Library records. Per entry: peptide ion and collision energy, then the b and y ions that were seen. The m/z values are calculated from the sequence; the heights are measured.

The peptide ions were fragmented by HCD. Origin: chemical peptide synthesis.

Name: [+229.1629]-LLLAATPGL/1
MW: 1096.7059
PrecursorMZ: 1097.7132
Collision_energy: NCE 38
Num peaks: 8
286.176 130 y3
343.254 779 b1
387.224 20 y4
456.338 999 b2
569.422 819 b3
640.460 859 b4
711.497 480 b5
812.544 110 b6

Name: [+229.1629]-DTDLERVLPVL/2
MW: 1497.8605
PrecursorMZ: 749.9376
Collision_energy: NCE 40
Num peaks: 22
132.102 30 y1
231.170 140 y2
328.223 320 y3
345.197 400 b1
441.307 50 y4
446.245 100 b2
480.253 789 b6++
529.788 180 b7++
561.272 999 b3
586.330 240 b8++
634.856 200 b9++
674.356 509 b4
684.390 80 b10++
696.477 170 y6
803.398 290 b5
825.519 160 y7
938.603 440 y8
959.500 40 b6
1053.630 70 y9
1058.568 20 b7
1154.678 340 y10
1171.652 30 b8

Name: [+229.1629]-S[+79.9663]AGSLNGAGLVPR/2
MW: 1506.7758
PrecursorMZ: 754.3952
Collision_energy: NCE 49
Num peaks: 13
175.119 849 y1
272.172 999 y2
371.240 110 y3
397.169 150 b1
484.324 30 y4
525.227 40 b3
541.346 60 y5
612.259 50 b4
612.383 40 y6
669.404 350 y7
783.447 50 y8
896.531 20 y9
1040.585 30 y11

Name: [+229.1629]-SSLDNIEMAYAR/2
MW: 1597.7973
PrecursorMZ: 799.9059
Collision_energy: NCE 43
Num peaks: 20
175.119 799 y1
246.156 140 y2
317.202 270 b1
404.234 270 b2
409.219 100 y3
480.257 120 y4
517.318 170 b3
611.297 260 y5
632.345 729 b4
740.340 130 y6
746.388 999 b5
853.424 60 y7
859.472 250 b6
967.467 390 y8
988.515 430 b7
1082.494 70 y9
1119.555 90 b8
1190.592 60 b9
1195.578 50 y10
1282.610 60 y11

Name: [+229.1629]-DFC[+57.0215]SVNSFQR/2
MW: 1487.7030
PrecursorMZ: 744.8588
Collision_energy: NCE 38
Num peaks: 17
175.119 919 y1
303.178 120 y2
345.197 999 b1
450.246 110 y3
492.266 240 b2
537.278 160 y4
651.321 130 y5
652.296 320 b3
739.328 539 b4
750.389 80 y6
837.421 160 y7
838.397 300 b5
952.440 220 b6
997.452 120 y8
1039.472 140 b7
1144.520 400 y9
1186.540 40 b8

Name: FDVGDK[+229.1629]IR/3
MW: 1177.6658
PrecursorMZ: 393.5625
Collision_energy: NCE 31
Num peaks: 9
175.119 220 y1
263.103 130 b2
288.203 20 y2
323.234 270 y3++
380.748 50 y4++
409.258 450 y5++
458.793 999 y6++
516.306 909 y7++
817.509 20 y5

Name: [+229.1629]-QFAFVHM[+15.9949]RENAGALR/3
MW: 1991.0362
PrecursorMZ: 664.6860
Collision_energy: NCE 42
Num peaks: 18
120.081 370 F immonium
175.119 999 y1
288.203 70 y2
358.229 519 b1
359.240 60 y3
416.262 110 y4
443.746 90 y8++
480.269 60 b6++
487.299 140 y5
505.297 340 b2
553.786 70 b7++
576.334 719 b3
601.342 220 y6
723.403 789 b4
730.384 160 y7
822.471 380 b5
909.470 60 b14++
959.530 40 b6

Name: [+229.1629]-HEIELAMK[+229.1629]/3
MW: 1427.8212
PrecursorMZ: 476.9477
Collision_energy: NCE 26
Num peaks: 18
248.639 100 b2++
254.162 80 y2++
289.680 30 y3++
305.182 270 b3++
367.229 90 b1
369.703 899 b4++
376.276 739 y1
426.245 649 b5++
461.763 170 b6++
496.272 370 b2
507.316 999 y2
578.353 879 y3
609.356 230 b3
691.437 230 y4
738.398 729 b4
820.480 100 y5
851.482 130 b5
922.520 90 b6

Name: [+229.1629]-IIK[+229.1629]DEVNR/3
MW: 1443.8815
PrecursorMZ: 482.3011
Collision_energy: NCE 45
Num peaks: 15
175.119 999 y1
289.162 110 y2
343.254 539 b1
388.230 270 y3
407.302 150 b3++
456.338 230 b2
464.815 859 b4++
495.283 50 y6++
517.273 609 y4
529.337 300 b5++
551.825 70 y7++
578.871 20 b6++
632.300 130 y5
989.558 20 y6
1102.642 20 y7

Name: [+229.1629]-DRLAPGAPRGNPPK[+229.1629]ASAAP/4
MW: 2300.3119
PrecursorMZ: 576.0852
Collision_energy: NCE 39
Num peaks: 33
116.071 999 y1
187.108 285 y2
251.153 238 b2++
307.695 48 b3++
343.213 143 b4++
345.197 95 b1
388.566 95 b9+++
420.250 24 b6++
445.588 143 b11+++
455.769 143 b7++
477.939 95 b12+++
501.298 48 b2
504.295 48 b8++
507.290 48 y14+++
582.346 48 b9++
601.014 71 y17+++
610.857 24 b10++
629.376 95 b14+++
653.055 190 b15+++
667.878 119 b11++
682.065 333 b16+++
685.419 48 b4
696.401 547 y12++
705.744 476 b17+++
716.405 214 b12++
729.423 285 b18+++
760.431 48 y14++
764.931 48 b13++
808.957 143 y15++
844.476 48 y16++
901.018 48 y17++
910.531 24 b7
967.577 48 y8

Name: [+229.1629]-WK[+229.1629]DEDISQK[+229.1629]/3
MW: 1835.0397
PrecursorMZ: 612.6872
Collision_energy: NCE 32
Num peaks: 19
376.276 110 y1
387.257 50 b2++
416.250 50 b1
444.771 559 b3++
504.334 80 y2
509.292 110 b4++
566.806 999 b5++
591.366 250 y3
623.348 140 b6++
666.864 80 b7++
704.450 360 y4
710.906 100 y8++
730.893 60 b8++
819.477 70 y5
888.534 20 b3
948.520 170 y6
1063.547 40 y7
1132.604 50 b5
1245.688 20 b6